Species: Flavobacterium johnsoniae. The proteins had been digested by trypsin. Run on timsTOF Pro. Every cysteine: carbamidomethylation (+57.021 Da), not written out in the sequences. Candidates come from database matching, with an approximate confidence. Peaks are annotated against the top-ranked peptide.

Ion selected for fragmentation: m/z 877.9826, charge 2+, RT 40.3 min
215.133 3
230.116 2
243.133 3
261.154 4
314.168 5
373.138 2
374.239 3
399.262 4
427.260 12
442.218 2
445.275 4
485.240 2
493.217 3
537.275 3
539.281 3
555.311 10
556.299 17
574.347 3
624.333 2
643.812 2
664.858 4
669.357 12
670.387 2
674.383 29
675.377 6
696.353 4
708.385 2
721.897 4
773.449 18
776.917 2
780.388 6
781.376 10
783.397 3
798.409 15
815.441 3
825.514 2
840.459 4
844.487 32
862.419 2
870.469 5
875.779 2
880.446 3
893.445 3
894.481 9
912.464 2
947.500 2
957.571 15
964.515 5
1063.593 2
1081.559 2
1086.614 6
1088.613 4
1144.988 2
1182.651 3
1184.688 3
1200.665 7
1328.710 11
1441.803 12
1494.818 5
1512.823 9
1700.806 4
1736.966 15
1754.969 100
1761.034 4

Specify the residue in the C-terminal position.
Lysine, i.e. K.

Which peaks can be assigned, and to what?
p at 1754.969, y8 at 844.487, y6 at 674.383, y7 at 773.449, y5-17 at 556.299, b7 at 798.409, y9 at 957.571, b6 at 669.357, y13 at 1441.803, b4 at 427.260, y12 at 1328.710, b5 at 555.311, b7-17 at 781.376, y14 at 1512.823, y11 at 1200.665, y10 at 1086.614, b7-18 at 780.388, b3 at 314.168, b9-18 at 964.515, b14 at 1494.818, y2 at 261.154, y12^2 at 664.858, y4 at 445.275, a4 at 399.262, b11 at 1182.651, y3 at 374.239, b2 at 243.133, b10-18 at 1063.593

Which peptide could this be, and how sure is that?
EIALQNEIAVTQAINK - 0.99

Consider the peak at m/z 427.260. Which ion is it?
The m/z 427.260 peak is b4, meaning the first 4 residues (EIAL), charge 1+.

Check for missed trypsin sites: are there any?
It has none.

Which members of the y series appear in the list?
y2, y3, y4, y6, y7, y8, y9, y10, y11, y12, y13 and y14.

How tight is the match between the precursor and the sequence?
Calculated m/z 877.9860 implies an error of -3.9 ppm.